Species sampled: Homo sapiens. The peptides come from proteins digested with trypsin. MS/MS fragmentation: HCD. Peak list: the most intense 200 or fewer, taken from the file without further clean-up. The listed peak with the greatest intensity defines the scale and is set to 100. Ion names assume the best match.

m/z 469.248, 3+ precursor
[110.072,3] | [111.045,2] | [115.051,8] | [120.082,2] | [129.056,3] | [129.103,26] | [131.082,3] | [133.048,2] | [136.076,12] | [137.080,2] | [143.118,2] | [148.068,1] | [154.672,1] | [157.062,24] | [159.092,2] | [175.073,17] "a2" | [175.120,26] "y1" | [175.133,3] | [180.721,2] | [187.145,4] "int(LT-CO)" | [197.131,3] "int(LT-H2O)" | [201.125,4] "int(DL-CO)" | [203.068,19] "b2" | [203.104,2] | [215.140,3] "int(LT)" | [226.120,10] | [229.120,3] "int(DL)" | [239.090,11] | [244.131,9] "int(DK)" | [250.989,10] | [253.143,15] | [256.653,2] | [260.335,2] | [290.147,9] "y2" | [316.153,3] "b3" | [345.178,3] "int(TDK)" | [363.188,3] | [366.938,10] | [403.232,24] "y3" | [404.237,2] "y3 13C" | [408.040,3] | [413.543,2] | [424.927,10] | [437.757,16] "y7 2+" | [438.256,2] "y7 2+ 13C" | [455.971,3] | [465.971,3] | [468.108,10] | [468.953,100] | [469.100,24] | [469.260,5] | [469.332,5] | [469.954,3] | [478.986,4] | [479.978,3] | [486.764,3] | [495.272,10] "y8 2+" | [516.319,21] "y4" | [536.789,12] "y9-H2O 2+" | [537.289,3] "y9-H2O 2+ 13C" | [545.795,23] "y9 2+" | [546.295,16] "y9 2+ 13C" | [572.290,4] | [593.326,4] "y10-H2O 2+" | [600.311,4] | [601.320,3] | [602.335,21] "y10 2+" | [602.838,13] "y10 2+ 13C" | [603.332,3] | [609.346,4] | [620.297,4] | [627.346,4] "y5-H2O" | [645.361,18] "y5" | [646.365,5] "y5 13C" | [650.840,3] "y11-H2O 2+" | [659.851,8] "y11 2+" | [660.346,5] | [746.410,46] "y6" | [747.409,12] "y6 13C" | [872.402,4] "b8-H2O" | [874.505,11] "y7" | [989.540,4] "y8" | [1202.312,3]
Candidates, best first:
#1 SDLTDKTEILDR	very strong
Share of listed intensity explained: 51%
Taxon: Homo sapiens
Observed mass: 1404.722 Da
Residues the ladder does not order: none